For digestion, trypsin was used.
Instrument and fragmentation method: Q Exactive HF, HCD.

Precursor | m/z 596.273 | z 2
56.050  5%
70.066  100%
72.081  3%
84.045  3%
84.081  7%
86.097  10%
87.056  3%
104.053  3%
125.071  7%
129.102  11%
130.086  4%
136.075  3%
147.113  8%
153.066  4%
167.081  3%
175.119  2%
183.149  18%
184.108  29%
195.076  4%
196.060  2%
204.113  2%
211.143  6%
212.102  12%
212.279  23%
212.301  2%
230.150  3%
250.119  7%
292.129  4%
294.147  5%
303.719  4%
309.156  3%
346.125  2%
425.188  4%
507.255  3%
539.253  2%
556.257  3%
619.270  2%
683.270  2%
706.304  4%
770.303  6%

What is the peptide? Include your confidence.
NPPISEEMM[Oxidation]K
Confidence in the match: very likely

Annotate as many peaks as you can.
70.066 [imm. P]; 184.108 [a2]; 183.149 [int PI-CO]; 212.102 [b2]; 129.102 [y1-H2O]; 86.097 [imm. L/I]; 147.113 [y1]; 84.081 [imm. K-NH3]; 770.303 [y6]; 211.143 [int PI]; 294.147 [y2]; 706.304 [y6-CH4SO]; 130.086 [y1-NH3]; 292.129 [b3-NH3]; 425.188 [y3]; 195.076 [b2-NH3]; 230.150 [y2-CH4SO]; 87.056 [a1]; 309.156 [b3]; 507.255 [y9-CH4SO++]; 556.257 [int PISEE]; 84.045 [imm. E-H2O]; 104.053 [imm. M]; 539.253 [y9++]; 346.125 [int SEE]; 619.270 [y5-CH4SO]; 683.270 [y5]

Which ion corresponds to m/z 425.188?
The identity of the m/z 425.188 peak is y3: the last 3 residues (MMK), charge 1+.